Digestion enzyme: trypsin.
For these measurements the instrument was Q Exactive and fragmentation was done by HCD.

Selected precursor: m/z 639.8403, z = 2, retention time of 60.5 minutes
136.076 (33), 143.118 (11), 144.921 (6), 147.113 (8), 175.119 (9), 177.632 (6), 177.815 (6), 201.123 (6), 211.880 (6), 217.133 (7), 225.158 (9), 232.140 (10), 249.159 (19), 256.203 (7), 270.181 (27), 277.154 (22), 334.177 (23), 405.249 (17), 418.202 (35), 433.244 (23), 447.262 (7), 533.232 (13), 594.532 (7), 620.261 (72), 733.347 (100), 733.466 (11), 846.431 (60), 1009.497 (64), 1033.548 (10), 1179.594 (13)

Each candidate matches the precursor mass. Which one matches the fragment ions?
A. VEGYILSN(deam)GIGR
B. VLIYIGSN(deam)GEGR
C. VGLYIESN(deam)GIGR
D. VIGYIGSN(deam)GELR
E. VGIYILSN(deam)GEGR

Result: E, VGIYILSN(deam)GEGR. Ion types: b and y; matched: 3 for A, 6 for B, 8 for C, 7 for D and 11 for E.

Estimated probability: 0.99
Labelled peaks:
ion	m/z
y7+	733.347
y6+	620.261
y9+	1009.497
y8+	846.431
y4+	418.202
Y immonium	136.076
b3+	270.181
internal-GIY	334.177
b4+	433.244
internal-IY	277.154
internal-IY-CO	249.159
a4+	405.249
y5+	533.232
y11+	1179.594
y2+	232.140
y1+	175.119
internal-GIYI	447.262
internal-LS	201.123